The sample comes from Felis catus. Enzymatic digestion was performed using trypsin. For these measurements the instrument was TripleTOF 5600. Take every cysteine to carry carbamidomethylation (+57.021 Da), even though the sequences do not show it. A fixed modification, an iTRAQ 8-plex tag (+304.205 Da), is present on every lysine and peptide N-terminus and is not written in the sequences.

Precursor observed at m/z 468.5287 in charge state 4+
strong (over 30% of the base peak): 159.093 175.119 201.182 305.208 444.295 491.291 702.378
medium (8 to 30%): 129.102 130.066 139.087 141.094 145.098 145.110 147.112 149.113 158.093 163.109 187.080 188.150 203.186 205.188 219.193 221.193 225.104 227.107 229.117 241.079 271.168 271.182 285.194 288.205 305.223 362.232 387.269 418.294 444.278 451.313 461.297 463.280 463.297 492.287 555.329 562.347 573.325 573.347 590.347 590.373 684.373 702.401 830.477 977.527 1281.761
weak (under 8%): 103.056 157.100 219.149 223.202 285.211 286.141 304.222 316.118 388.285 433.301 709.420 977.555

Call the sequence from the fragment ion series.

The precursor ion at m/z 468.5287 carries charge 4+, so its neutral mass is 1870.086 Da.

Take water plus a proton (19.018) as the start and read the y series from the C-terminus:
y1 175.119: +156.101 = R
y2 288.205: +113.086 = L/I
y3 387.269: +99.064 = V
y4 444.295: +57.026 = G
y5 573.325: +129.030 = E
y6 702.378: +129.053 = E
y8 1281.761: +579.383 = possibly F + K(+304.21) (order not shown)
The whole peptide (MH+) lies 589.33 above the last y ion, matching possibly E + R, after taking off the terminal +304.21 (order not shown)

Sequence with mass gaps: <gap 589.33><gap 579.383>EEGVLR. I and L are not distinguished.

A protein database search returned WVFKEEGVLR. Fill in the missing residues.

589.33: (itraq8)-WV, 589.353 by calculation
579.383: FK(itraq8), 579.369 by calculation
The whole peptide comes to 1870.093 Da, against 1870.086 measured.

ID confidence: 99%
Ions assigned: y1 = 175.12; y2 = 288.21; y3 = 387.27; y4 = 444.30; y5 = 573.33; y6 = 702.38; y8 = 1281.76; b1 = 491.29; y1-NH3 = 158.09; y2-NH3 = 271.18; y5-H2O = 555.33; y6-H2O = 684.37; a1 = 463.30; a3 = 709.42; internal EGV = 286.14; imm(W) = 159.09